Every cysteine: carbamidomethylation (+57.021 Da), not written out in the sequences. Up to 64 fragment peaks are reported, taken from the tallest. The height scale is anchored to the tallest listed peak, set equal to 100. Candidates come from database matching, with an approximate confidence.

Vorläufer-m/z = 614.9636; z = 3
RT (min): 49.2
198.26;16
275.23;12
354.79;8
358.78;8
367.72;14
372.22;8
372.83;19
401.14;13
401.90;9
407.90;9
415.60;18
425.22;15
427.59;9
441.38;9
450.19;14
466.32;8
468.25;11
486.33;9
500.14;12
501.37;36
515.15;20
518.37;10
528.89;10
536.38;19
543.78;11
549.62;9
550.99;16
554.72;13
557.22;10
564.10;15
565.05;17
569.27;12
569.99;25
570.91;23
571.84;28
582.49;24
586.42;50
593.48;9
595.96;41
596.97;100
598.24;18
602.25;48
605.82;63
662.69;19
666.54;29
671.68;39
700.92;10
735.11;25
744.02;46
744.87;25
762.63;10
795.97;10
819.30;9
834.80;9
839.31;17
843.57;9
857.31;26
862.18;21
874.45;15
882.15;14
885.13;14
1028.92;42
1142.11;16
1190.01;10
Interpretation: EQVEDDLAELVTYYR (firm, 99%)
Chemical formula: C81H123N19O30
Calculated monoisotopic mass: 1841.8683 Da
Intensity explained: 22%
Bonds covered: 8 of 14
Source protein: Outer membrane protein assembly factor BamA (Amuc_1053, B2UQZ4)
Observed mass: 1841.869 Da
Identified fragments: 407.90 [y(6)^2] | 468.25 [b(4)-18] | 486.33 [b(4)] | 501.37 [y(3)] | 515.15 [b(9)^2] | 571.84 [b(10)^2] | 602.25 [y(4)] | 671.68 [b(12)^2] | 744.02 [y(12)^2] | 834.80 [b(14)^2] | 857.31 [y(14)^2]

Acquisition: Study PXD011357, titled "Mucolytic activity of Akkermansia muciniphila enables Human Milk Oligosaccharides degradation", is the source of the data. The sample was obtained from Akkermansia muciniphila ATCC BAA-835. The sample: strain: Muc T (ATCC BAA-835); material: cells; genotype: wild type; medium: basal medium with 0.5% purified mucin; time: 15 h. The proteins had been digested by trypsin. Fragmentation: CID; instrument: LTQ Orbitrap. The fragment scans are low resolution (about ±0.5 m/z).